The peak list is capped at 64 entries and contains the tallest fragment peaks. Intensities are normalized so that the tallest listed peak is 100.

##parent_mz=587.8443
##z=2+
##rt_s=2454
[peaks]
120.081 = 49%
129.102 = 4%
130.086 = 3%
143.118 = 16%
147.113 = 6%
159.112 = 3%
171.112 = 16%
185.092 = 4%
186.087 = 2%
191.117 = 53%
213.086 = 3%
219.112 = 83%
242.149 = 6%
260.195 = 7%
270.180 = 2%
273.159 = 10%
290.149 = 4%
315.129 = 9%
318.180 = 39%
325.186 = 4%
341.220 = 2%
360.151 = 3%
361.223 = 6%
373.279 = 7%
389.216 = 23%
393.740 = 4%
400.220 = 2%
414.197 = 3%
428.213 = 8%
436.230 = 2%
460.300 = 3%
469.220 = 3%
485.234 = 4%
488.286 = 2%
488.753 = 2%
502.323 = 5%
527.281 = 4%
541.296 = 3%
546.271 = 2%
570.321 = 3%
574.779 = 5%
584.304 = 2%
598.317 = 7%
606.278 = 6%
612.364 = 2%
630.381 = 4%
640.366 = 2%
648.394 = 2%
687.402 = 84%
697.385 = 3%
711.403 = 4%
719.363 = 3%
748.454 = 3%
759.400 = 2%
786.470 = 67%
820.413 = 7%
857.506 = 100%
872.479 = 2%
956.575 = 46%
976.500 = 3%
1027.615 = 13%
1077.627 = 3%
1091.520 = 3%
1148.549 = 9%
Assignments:
* 120.081 = Imm-F
* 129.102 = y1-H2O
* 130.086 = y1-NH3
* 143.118 = internal AV-CO
* 147.113 = y1
* 171.112 = internal AV
* 186.087 = internal GQ
* 191.117 = a2
* 219.112 = b2
* 242.149 = internal AVA
* 260.195 = y2
* 270.180 = internal VAV
* 315.129 = internal GQE
* 318.180 = b3
* 341.220 = internal AVAV
* 361.223 = a4
* 373.279 = y3
* 389.216 = b4
* 393.740 = y7++
* 414.197 = internal VGQE
* 428.213 = internal GQEI
* 488.286 = b5
* 502.323 = y4
* 630.381 = y5
* 687.402 = y6
* 786.470 = y7
* 857.506 = y8
* 956.575 = y9
* 1027.615 = y10
First choice: FAVAVGQEILK - firm, 99%
Molecular formula: C55H91N13O15
Theoretical neutral mass: 1173.6758 Da
Precursor mass error: -1.5 ppm
Intensity explained: 84%
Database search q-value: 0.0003
Measured neutral mass: 1173.674 Da
Order not fixed by the main ion series: none

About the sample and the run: Cleaved with trypsin. Spectra were recorded on LTQ Orbitrap Elite using HCD fragmentation.